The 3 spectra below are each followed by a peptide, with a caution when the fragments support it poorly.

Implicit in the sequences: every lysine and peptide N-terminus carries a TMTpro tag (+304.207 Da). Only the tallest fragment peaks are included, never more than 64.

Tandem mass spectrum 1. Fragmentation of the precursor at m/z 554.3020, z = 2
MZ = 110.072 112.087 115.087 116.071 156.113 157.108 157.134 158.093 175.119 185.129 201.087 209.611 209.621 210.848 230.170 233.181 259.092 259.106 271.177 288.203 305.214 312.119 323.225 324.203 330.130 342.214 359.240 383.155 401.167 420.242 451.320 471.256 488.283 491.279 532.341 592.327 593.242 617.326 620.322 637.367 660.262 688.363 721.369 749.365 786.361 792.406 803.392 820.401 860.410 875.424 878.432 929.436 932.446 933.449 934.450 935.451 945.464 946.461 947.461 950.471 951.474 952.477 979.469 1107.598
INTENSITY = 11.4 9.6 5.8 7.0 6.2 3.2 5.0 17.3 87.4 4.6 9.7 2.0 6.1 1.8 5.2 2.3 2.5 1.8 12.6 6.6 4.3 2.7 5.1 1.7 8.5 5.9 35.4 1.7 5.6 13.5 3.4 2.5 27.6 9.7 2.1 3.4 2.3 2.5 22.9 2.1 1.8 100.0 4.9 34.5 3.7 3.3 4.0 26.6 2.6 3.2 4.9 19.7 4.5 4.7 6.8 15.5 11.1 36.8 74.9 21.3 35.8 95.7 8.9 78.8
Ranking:
* DAEEALR | 90%
Elemental formula: C40[13C]7H79N11[15N]2O17
Protein: Torsin-1A-interacting protein 1 (TOR1AIP1, Q5JTV8)
Taxon: Homo sapiens
Residues whose order the peaks leave open: none
Marked peaks: 112.087 [imm R-NH3] | 157.108 [y1-H2O] | 157.134 [internal AL-CO] | 158.093 [y1-NH3] | 175.119 [y1] | 185.129 [internal AL] | 201.087 [internal AE] | 259.092 [internal EE] | 271.177 [y2-NH3] | 288.203 [y2] | 305.214 [cleaved tag] | 312.119 [internal AEE-H2O] | 330.130 [internal AEE] | 342.214 [y3-NH3] | 359.240 [y3] | 401.167 [internal AEEA] | 420.242 [b1] | 471.256 [y4-NH3] | 488.283 [y4] | 491.279 [b2] | 592.327 [a3] | 617.326 [y5] | 620.322 [b3] | 688.363 [y6] | 721.369 [a4] | 749.365 [b4] | 792.406 [a5] | 820.401 [b5] | 1107.598 [precursor]

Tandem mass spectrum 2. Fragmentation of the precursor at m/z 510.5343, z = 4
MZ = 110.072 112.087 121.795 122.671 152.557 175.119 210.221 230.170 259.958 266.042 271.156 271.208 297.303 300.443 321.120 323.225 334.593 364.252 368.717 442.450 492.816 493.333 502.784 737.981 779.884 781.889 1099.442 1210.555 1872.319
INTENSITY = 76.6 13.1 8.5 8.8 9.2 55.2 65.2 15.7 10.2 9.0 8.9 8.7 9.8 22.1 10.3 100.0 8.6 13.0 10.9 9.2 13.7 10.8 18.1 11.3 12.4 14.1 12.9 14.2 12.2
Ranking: not identified

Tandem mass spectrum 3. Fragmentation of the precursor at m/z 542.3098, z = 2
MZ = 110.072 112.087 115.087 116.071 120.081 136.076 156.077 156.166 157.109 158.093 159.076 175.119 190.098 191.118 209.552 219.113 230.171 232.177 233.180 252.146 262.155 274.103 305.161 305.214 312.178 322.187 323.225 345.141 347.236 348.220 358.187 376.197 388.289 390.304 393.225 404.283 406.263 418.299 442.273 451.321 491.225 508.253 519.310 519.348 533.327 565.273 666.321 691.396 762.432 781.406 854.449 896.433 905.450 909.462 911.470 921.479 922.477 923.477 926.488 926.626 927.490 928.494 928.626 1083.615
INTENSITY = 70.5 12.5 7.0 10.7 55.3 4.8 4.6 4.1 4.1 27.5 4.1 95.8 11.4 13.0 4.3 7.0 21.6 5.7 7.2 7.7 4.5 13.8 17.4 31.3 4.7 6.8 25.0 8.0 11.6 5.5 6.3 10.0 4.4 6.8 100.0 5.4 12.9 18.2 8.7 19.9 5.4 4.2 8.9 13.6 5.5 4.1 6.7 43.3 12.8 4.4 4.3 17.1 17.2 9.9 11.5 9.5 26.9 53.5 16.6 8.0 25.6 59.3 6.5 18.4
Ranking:
* LTGDAFR | 90%
Elemental formula: C42[13C]7H79N11[15N]2O14
Protein: Thioredoxin domain-containing protein 12 (TXNDC12, O95881)
Taxon: Homo sapiens
Residues whose order the peaks leave open: none
Marked peaks: 112.087 [imm R-NH3] | 120.081 [imm F] | 157.109 [y1-H2O] | 158.093 [y1-NH3] | 175.119 [y1] | 274.103 [internal TGD] | 305.161 [y2-NH3] | 305.214 [cleaved tag] | 322.187 [y2] | 345.141 [internal TGDA] | 376.197 [y3-NH3] | 390.304 [a1] | 393.225 [y3] | 418.299 [b1] | 491.225 [y4-NH3] | 508.253 [y4] | 519.348 [b2] | 565.273 [y5] | 666.321 [y6] | 691.396 [b4] | 762.432 [b5] | 1083.615 [precursor]

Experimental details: Biological source: Homo sapiens. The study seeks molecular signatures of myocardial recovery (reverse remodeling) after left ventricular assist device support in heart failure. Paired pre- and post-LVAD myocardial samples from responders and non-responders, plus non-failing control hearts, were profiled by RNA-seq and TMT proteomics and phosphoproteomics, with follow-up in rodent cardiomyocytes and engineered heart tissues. Heart tissue reduced/alkylated (TCEP, chloroacetamide), SP3 Lys-C/trypsin digestion, TiO2 then Fe-NTA phosphopeptide enrichment, TMTpro labelling, high-pH reversed-phase fractionation into 12 fractions, nanoLC C18 on Q Exactive HF-X, DDA top15 HCD. The sample was digested using trypsin. MS used: Q Exactive HF-X. Fragment m/z values are singly charged equivalents where a charge could be assigned, and as recorded otherwise.